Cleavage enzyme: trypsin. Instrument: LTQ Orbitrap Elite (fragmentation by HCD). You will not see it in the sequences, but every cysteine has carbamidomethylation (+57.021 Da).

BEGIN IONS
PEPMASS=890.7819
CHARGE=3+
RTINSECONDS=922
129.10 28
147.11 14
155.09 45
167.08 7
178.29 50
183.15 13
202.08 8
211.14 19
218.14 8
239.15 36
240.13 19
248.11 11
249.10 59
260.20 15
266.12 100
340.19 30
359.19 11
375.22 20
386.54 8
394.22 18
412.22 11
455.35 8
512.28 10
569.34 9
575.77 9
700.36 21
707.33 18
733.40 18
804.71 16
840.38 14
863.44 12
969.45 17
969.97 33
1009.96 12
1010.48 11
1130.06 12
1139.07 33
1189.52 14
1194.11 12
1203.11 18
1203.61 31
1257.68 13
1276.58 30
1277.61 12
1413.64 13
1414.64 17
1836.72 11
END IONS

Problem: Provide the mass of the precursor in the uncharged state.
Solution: 2669.324 Da = 3 × (m/z − 1.00728).

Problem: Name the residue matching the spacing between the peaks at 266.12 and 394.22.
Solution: gap=128.10; residue=lysine (K); residue mass=128.09

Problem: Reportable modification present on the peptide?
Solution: The answer is no.

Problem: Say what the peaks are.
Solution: 147.11 = y1 +K, 260.20 = y2 +L, 375.22 = y3 +D, 512.28 = y4 +H, 700.36 = y6 +ST, 863.44 = y7 +Y, 1276.58 = y10 +SYY, 1413.64 = y11 +H, 707.33 = y11 2+, 969.45 = y16 2+, 1139.07 = y19 2+ +PLE, 1203.11 = y20 2+ +K, 266.12 = b2 +HQ, 394.22 = b3 +K, 733.40 = b6 +PLE, 1257.68 = b11, 129.10 = y1-H2O, 1130.06 = y19-H2O 2+, 1194.11 = y20-H2O 2+, 248.11 = b2-H2O, 249.10 = b2-NH3, 183.15 = int(PL-CO), 211.14 = int(PL), 340.19 = int(PLE), 412.22 = int(PSVQ), 1203.61 = y20 2+ iso1, 1414.64 = y11 iso1

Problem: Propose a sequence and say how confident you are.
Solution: HQKPLEPSVQLHSYYYSTHDLK
P(correct): 0.99

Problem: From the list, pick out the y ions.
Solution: y1, y2, y3, y4, y6, y7, y10, y11, y16, y19 and y20.

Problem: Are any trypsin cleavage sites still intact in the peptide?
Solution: Missed cleavages: none.

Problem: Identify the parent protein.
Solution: Tudor domain-containing protein 6 (Tdrd6, P61407), residues 967 to 988.